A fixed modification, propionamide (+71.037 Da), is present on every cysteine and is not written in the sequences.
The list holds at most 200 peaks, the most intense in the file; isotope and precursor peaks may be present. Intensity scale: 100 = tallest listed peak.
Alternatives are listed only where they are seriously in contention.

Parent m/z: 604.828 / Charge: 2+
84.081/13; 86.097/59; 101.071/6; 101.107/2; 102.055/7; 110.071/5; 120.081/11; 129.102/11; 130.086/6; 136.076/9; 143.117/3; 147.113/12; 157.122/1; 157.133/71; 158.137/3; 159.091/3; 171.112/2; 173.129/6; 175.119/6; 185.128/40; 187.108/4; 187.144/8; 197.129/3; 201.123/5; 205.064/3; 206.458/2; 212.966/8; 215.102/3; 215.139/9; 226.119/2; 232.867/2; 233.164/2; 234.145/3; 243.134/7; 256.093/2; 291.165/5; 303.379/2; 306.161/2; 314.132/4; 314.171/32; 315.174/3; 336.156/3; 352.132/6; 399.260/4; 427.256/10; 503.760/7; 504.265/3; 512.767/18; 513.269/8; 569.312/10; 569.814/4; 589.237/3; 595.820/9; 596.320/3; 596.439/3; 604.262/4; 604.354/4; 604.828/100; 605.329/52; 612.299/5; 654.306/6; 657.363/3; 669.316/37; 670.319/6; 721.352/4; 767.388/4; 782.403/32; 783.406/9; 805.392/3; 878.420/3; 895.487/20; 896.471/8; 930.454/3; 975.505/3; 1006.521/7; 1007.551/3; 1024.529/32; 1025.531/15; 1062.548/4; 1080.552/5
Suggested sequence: AIEILGGELGSK with a sodium ion in place of a proton (+21.982 Da); the site is not settled
Confidence: 90%
Taxon: Bos taurus
Annotated peaks: imm K-NH3 = 84.081, imm L/I = 86.097, imm K = 101.107, imm E = 102.055, y(1)-H2O = 129.102, y(1)-NH3 = 130.086, internal LG-CO = 143.117, y(1) = 147.113, a(2) = 157.133, a(2) isotope = 158.137, internal LG = 171.112, b(2) = 185.128, internal IE-CO = 215.139, y(2) = 234.145, internal IE = 243.134, y(3) = 291.165, b(3) = 314.171, b(3) isotope = 315.174, a(4) = 399.260, b(4) = 427.256, y(10)-H2O++ = 503.760, y(10)-H2O++ isotope = 504.265, y(10)++ = 512.767, y(10)++ isotope = 513.269, y(11)++ = 569.312, y(11)++ isotope = 569.814, p-H2O++ = 595.820, p-H2O++ isotope = 596.320, p++ = 604.828, p++ isotope = 605.329, y(6) = 612.299, y(7) = 669.316, y(7) isotope = 670.319, y(8) = 782.403, y(8) isotope = 783.406, y(9) = 895.487, b(10) = 975.505, y(10)-H2O = 1006.521, y(10) = 1024.529, y(10) isotope = 1025.531, b(11) = 1062.548

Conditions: Sample: Bos taurus. Recorded for this sample: strain: German Holstein; material: kidney cortex and medulla; medium: total mixed ration, 15% crude protein. The peptides result from digestion with trypsin. For these measurements the instrument was Q Exactive HF.